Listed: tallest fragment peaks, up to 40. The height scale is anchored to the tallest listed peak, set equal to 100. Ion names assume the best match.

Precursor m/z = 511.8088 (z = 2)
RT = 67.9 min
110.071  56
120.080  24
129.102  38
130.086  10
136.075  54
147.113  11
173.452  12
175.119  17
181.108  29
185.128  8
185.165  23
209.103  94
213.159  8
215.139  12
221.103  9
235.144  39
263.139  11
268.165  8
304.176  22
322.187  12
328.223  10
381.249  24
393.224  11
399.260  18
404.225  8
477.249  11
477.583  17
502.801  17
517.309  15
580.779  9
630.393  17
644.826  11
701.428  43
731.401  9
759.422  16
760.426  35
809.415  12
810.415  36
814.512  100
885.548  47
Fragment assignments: 175.119 y1; 404.225 y4; 517.309 y5; 630.393 y6; 701.428 y7; 814.512 y8; 885.548 y9; 209.103 b2; 322.187 b3; 393.224 b4; 304.176 b3-H2O; 181.108 a2; 502.801 precursor-H2O++; 185.128 int. AL; 110.071 Imm-H
Sequence: HALALLSAAR (confidence 99%)
Theoretical neutral mass: 1021.6033 Da
Cleavages seen: 7 of 9
Neutral mass: 1021.603 Da

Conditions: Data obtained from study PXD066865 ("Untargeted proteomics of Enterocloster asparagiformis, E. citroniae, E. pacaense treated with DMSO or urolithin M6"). Experimental condition: material: cell lysate; treatment: vehicle (DMSO); time: 4 h. Digestion of the proteins employed trypsin. The instrument was Orbitrap Fusion.